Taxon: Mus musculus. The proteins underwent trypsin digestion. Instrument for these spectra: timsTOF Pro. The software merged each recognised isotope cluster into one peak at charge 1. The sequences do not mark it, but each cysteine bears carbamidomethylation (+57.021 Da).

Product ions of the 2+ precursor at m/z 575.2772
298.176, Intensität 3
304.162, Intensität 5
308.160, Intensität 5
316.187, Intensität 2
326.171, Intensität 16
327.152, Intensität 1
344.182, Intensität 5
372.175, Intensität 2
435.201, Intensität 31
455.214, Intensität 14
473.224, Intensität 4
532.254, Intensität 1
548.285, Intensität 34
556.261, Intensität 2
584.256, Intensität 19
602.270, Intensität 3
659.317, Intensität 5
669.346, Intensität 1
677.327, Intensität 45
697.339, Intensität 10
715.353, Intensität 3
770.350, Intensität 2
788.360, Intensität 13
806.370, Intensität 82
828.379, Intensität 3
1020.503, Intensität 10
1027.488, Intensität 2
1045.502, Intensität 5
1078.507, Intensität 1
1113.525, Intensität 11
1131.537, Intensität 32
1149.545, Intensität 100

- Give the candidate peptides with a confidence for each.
  EK[+86.0368]EELMER [90%]

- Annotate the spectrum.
  1149.545 (precursor), 806.370 (y6), 677.327 (y5), 548.285 (y4), 435.201 (y3), 584.256 (b4-H2O), 326.171 (b2-H2O), 455.214 (b3-H2O), 788.360 (y6-H2O), 697.339 (b5-H2O), 1020.503 (y7), 304.162 (y2), 344.182 (b2), 659.317 (y5-H2O), 473.224 (b3), 828.379 (b6-H2O), 715.353 (b5), 602.270 (b4), 316.187 (a2), 372.175 (int. EEL), 327.152 (b2-NH3)